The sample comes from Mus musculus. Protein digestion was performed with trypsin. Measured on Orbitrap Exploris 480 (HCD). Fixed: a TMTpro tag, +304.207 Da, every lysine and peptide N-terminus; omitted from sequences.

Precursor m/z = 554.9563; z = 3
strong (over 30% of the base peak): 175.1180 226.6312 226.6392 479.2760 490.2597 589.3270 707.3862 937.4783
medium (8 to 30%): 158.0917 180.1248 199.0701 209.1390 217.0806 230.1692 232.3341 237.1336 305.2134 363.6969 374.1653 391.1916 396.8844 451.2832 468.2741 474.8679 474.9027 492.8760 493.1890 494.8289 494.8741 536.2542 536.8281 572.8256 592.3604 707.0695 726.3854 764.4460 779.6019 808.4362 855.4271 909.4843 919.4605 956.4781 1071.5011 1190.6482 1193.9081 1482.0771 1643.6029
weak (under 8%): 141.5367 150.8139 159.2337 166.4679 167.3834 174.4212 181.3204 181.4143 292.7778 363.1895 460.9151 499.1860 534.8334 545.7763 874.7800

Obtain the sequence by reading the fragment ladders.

The precursor's neutral mass is 1661.847 Da, given m/z 554.9563 and charge 3+.

The y ladder begins at 19.018 (water plus a proton) and is read from the C-terminus:
y1 175.1180: +156.1002 = R
y3 391.1916: +216.0736 = a gap consistent with C + L/I, or D + T, or E + S
y4 490.2597: +99.0681 = V
y5 589.3270: +99.0673 = V
y6 726.3854: +137.0584 = H
y7 855.4271: +129.0417 = E
y8 956.4781: +101.0510 = T
y9 1071.5011: +115.0230 = D
Subtracting the last y ion from MH+: 591.35 = a gap consistent with M + R, or T + W, after taking off the terminal +304.21

b ions, from the N-terminus, starting at a proton (1.007):
b2 479.2760: +478.2687 = a gap consistent with A + C, or S + S, after taking off the terminal +304.21
b3 592.3604: +113.0844 = L/I
b4 707.3862: +115.0258 = D
b5 808.4362: +101.0500 = T
b6 937.4783: +129.0421 = E

Result: {478.2687}LDTEHVV{216.0736}R, incomplete where a mass is shown. Leu and Ile weigh the same, so both are written L.

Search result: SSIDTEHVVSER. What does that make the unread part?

478.2687 Da is (tmtpro)-SS, whose residues add up to 478.271.
216.0736 Da is SE, whose residues add up to 216.075.
Total: 1661.855 Da calculated, 1661.847 Da from the precursor.

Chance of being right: 0.99
Annotation: 175.1180 y1 | 391.1916 y3 | 490.2597 y4 | 589.3270 y5 | 726.3854 y6 | 363.6969 y6++ | 855.4271 y7 | 956.4781 y8 | 1071.5011 y9 | 536.2542 y9++ | 479.2760 b2 | 592.3604 b3 | 707.3862 b4 | 808.4362 b5 | 937.4783 b6 | 158.0917 y1-NH3 | 374.1653 y3-NH3 | 919.4605 b6-H2O | 451.2832 a2 | 909.4843 a6 | 199.0701 DT-H2O internal | 209.1390 HV-CO internal | 217.0806 DT internal | 237.1336 HV internal | 305.2134 intact tag